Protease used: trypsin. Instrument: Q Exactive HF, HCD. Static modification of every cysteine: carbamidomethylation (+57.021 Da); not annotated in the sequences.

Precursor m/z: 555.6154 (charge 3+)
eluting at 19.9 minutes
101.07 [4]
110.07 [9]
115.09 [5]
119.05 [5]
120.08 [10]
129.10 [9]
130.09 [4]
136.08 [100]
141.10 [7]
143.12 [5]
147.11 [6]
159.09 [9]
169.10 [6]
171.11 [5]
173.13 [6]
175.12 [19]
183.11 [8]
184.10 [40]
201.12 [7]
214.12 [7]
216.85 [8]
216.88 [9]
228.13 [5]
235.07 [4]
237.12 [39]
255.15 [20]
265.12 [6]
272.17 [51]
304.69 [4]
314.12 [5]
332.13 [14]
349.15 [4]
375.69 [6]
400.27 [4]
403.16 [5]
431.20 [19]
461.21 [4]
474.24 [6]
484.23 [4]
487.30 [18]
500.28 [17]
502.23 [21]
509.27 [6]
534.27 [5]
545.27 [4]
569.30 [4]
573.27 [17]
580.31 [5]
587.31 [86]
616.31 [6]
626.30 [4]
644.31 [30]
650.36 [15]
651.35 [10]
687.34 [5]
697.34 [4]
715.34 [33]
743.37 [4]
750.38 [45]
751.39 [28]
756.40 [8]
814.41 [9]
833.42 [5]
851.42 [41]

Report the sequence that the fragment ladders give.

Precursor (3+) at m/z 555.6154: neutral mass 1663.824 Da.

y ladder, read from the C-terminal end, beginning with water plus a proton (19.018):
y1 175.12: +156.10 = R
y2 272.17: +97.05 = P
y? 500.28: +228.11 = a gap that could be D + L/I, or E + V, or M + P
y? 587.31: +87.03 = S
y? 750.38: +163.07 = Y
y? 851.42: +101.04 = T
Difference between MH+ and the last y ion: 813.41 = an unresolved gap

b series (read from the N-terminus; start 1.007, a proton):
b2 169.10: +168.09 = a gap that could be A + P
b4 403.16: +234.06 = a gap that could be M(+15.99) + S
b5 502.23: +99.07 = V
b6 573.27: +71.04 = A
b7 644.31: +71.04 = A
b8 715.34: +71.03 = A
b9 814.41: +99.07 = V

That gives <168.09><234.06>VAAAVTYS<228.11>PR; these steps do not settle the rest.

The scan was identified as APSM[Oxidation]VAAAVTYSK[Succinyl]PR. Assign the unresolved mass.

168.09 Da is AP, whose residues add up to 168.090.
234.06 Da is SM[Oxidation], whose residues add up to 234.067.
228.11 Da is K[Succinyl], whose residues add up to 228.111.
The peptide's calculated mass is 1663.824 Da.

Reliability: 0.99
Interpreted peaks: 175.12 y1 +R, 272.17 y2 +P, 500.28 y3 +K[Succinyl], 587.31 y4 +S, 750.38 y5 +Y, 375.69 y5^2+, 851.42 y6 +T, 169.10 b2 +AP, 403.16 b4 +SM[Oxidation], 502.23 b5 +V, 573.27 b6 +A, 644.31 b7 +A, 715.34 b8 +A, 814.41 b9 +V, 697.34 b13^2+, 255.15 y2-NH3, 569.30 y4-H2O, 833.42 y6-H2O, 484.23 b5-H2O, 509.27 b6-CH4SO, 580.31 b7-CH4SO, 626.30 b7-H2O, 141.10 a2, 228.13 a3, 474.24 a5, 687.34 a8, 143.12 internal VA-CO, 171.11 internal VA, 173.13 internal VT-CO, 183.11 internal VT-H2O, 201.12 internal VT, 214.12 internal AAA, 235.07 internal SM[Oxidation], 237.12 internal TY-CO, 265.12 internal TY, 314.12 internal PSM[Oxidation]-H2O, 332.13 internal PSM[Oxidation], 431.20 internal PSM[Oxidation]V, 136.08 immonium Y